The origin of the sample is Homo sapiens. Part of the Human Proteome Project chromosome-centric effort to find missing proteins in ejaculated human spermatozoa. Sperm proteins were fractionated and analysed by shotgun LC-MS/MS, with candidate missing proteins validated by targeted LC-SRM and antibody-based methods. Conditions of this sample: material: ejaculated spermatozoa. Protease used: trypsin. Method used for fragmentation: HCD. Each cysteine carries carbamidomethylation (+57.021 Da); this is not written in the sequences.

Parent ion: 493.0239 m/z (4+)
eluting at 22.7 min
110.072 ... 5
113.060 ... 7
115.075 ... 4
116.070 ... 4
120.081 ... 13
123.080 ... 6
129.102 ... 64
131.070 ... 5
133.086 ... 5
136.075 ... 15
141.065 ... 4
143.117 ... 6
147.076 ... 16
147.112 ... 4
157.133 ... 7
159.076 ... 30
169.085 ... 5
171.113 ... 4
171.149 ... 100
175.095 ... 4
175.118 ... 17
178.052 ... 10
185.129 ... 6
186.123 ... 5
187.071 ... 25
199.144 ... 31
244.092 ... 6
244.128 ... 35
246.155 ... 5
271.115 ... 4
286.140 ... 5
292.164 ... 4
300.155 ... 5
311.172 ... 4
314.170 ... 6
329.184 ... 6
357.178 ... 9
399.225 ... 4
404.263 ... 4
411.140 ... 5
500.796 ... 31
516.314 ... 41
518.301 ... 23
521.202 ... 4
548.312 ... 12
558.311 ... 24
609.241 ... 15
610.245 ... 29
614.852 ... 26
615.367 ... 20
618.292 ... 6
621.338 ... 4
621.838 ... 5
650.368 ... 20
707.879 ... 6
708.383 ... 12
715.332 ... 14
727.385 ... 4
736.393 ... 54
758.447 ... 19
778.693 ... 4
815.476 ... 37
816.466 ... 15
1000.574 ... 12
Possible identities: {"VVDALGN[Deamidated]AIDGKGPIGSKTR": "99%"}
Precursor error: +1.3 ppm
Intensity explained: 55%
Residues the ladder does not order: A4-L5, G11-K12, P14-I15, G16-S17, K18-T19
Marked peaks:
ion	m/z
a2	171.149
y15²⁺	736.393
y8	815.476
b2	199.144
y10²⁺	500.796
internal-DA-CO	159.076
y12²⁺	614.852
internal-DA	187.071
y11²⁺	558.311
y13²⁺	650.368
y7	758.447
y1	175.118
y10	1000.574
y5	548.312
internal-DALG	357.178
internal-AL-CO	157.133
b3	314.170
internal-LG-CO	143.117
internal-GN[Deamidated]A	244.092
y14²⁺	707.879
internal-AL	185.129
internal-VDA	286.140
internal-DAL	300.155
internal-GK	186.123
y3	404.263
internal-VDAL	399.225
internal-LG	171.113
y15-H2O²⁺	727.385